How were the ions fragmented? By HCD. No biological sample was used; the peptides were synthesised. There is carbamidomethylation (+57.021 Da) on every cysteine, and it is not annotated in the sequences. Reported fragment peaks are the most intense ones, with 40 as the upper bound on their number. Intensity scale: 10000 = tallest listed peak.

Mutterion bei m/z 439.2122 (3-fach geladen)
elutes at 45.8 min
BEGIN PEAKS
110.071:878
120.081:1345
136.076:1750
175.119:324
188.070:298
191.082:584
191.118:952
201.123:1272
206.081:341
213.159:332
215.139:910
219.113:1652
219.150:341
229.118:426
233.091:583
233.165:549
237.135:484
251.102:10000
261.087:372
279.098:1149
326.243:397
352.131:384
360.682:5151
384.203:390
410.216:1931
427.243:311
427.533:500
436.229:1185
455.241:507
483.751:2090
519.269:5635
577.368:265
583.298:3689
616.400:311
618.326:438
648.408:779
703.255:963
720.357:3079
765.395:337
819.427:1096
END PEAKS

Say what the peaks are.
175.119 y1, 436.229 y3, 583.298 y4, 720.357 y5, 360.682 y5(2+), 819.427 y6, 410.216 y6(2+), 483.751 y7(2+), 519.269 y8(2+), 279.098 b2, 261.087 b2-H2O, 251.102 a2, 191.118 int(AF-CO), 219.113 int(AF), 237.135 int(VH), 384.203 int(FVH), 455.241 int(AFVH), 110.071 imm(H), 120.081 imm(F), 136.076 imm(Y)

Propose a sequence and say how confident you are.
DYAFVHFFNR, confident, 99%